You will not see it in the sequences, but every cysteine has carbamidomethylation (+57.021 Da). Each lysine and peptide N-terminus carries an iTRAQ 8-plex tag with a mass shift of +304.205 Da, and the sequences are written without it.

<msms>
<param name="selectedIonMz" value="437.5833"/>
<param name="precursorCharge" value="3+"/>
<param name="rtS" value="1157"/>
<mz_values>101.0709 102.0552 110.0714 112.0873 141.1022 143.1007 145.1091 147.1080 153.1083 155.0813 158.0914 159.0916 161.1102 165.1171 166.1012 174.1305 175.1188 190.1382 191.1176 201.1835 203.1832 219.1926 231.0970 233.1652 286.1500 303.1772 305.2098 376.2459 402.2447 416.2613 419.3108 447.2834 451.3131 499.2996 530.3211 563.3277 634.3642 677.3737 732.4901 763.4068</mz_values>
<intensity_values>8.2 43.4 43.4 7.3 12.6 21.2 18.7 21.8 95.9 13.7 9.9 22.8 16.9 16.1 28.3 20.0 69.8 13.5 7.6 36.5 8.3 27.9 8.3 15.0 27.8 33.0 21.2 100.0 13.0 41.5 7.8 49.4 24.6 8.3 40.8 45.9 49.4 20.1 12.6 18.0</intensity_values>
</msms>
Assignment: AATEAFIQR (confident, 99%)
Modified residues: only the fixed ones; Formula: C51[13C]7H95N16[15N]O17; Theoretical neutral mass: 1309.7297 Da; Error: -1.2 ppm; Explained intensity: 54%; Bonds covered: 8 of 8; Taxon: Ctenopharyngodon idella; Residues the ladder does not order: none
Ion assignments:
101.0709 → imm(Q)
102.0552 → imm(E)
112.0873 → imm(R-NH3)
158.0914 → y1-NH3
175.1188 → y1
231.0970 → int. TE
286.1500 → y2-NH3
303.1772 → y2
305.2098 → intact tag
376.2459 → b1
416.2613 → y3
447.2834 → b2
530.3211 → b3-H2O
563.3277 → y4
634.3642 → y5
677.3737 → b4
763.4068 → y6

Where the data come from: Digestion: trypsin. The measurements were made on Q Exactive.